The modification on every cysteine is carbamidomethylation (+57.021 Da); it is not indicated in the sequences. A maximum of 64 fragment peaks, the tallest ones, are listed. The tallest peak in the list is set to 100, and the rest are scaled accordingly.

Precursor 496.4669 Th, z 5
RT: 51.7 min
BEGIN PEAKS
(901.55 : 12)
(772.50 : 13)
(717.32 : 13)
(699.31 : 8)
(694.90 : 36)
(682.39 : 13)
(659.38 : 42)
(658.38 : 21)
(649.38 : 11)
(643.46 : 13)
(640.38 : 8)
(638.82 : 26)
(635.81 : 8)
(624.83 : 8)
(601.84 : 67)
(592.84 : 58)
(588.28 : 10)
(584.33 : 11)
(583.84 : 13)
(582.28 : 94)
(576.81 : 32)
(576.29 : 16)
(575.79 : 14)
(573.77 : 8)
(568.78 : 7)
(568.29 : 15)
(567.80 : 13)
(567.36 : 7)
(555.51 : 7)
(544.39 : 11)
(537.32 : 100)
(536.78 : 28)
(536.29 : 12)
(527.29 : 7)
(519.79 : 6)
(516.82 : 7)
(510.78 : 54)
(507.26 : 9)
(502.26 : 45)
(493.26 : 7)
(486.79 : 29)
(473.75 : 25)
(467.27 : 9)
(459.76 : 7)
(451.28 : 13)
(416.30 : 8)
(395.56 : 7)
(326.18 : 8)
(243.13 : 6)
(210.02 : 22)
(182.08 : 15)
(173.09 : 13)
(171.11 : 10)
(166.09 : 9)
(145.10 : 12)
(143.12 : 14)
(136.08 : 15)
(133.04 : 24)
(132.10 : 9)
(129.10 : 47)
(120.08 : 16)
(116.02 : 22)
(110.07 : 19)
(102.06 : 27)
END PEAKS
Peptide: KKKMEDSVGCLETAEEVKRKL
Match probability: 99%
PTMs: only the fixed ones
Calculated monoisotopic mass: 2477.2982 Da
Cleavages seen: 13 of 20
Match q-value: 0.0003
Measured neutral mass: 2477.298 Da
Order not shown by the fragments: K3-V8, R19-K20
Fragment ions:
BEGIN PEAKS
(901.55 : 12) [y7+]
(772.50 : 13) [y6+]
(717.32 : 13) [unknown]
(699.31 : 8) [unknown]
(694.90 : 36) [unknown]
(682.39 : 13) [unknown]
(659.38 : 42) [unknown]
(658.38 : 21) [y11++]
(649.38 : 11) [y11-H2O++]
(643.46 : 13) [y5+]
(640.38 : 8) [unknown]
(638.82 : 26) [b11++]
(635.81 : 8) [unknown]
(624.83 : 8) [unknown]
(601.84 : 67) [y10++]
(592.84 : 58) [y10-H2O++]
(588.28 : 10) [unknown]
(584.33 : 11) [unknown]
(583.84 : 13) [unknown]
(582.28 : 94) [b10++]
(576.81 : 32) [unknown]
(576.29 : 16) [unknown]
(575.79 : 14) [unknown]
(573.77 : 8) [b10-NH3++]
(568.78 : 7) [unknown]
(568.29 : 15) [unknown]
(567.80 : 13) [unknown]
(567.36 : 7) [unknown]
(555.51 : 7) [unknown]
(544.39 : 11) [y4+]
(537.32 : 100) [y9++]
(536.78 : 28) [unknown]
(536.29 : 12) [unknown]
(527.29 : 7) [unknown]
(519.79 : 6) [unknown]
(516.82 : 7) [unknown]
(510.78 : 54) [unknown]
(507.26 : 9) [unknown]
(502.26 : 45) [b9++]
(493.26 : 7) [b9-H2O++]
(486.79 : 29) [y8++]
(473.75 : 25) [b8++]
(467.27 : 9) [unknown]
(459.76 : 7) [unknown]
(451.28 : 13) [y7++]
(416.30 : 8) [y3+]
(395.56 : 7) [unknown]
(326.18 : 8) [unknown]
(243.13 : 6) [LE internal]
(210.02 : 22) [unknown]
(182.08 : 15) [unknown]
(173.09 : 13) [TA internal]
(171.11 : 10) [unknown]
(166.09 : 9) [unknown]
(145.10 : 12) [TA-CO internal]
(143.12 : 14) [unknown]
(136.08 : 15) [unknown]
(133.04 : 24) [imm C(cam)]
(132.10 : 9) [y1+]
(129.10 : 47) [b2++]
(120.08 : 16) [unknown]
(116.02 : 22) [unknown]
(110.07 : 19) [unknown]
(102.06 : 27) [imm E]
END PEAKS

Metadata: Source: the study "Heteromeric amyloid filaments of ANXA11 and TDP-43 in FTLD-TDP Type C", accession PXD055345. The sample derives from Homo sapiens. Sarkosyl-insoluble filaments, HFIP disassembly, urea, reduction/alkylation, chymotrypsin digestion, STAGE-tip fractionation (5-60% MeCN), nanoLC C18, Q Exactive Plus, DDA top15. Sample details: material: prefrontal cortex, sarkosyl-insoluble filament extract; clinical group: FTLD-TDP type C; extract: sarkosyl-insoluble, chymotrypsin digest; fraction: 3. Digestion was done with chymotrypsin. Instrument and fragmentation method: Q Exactive Plus, HCD.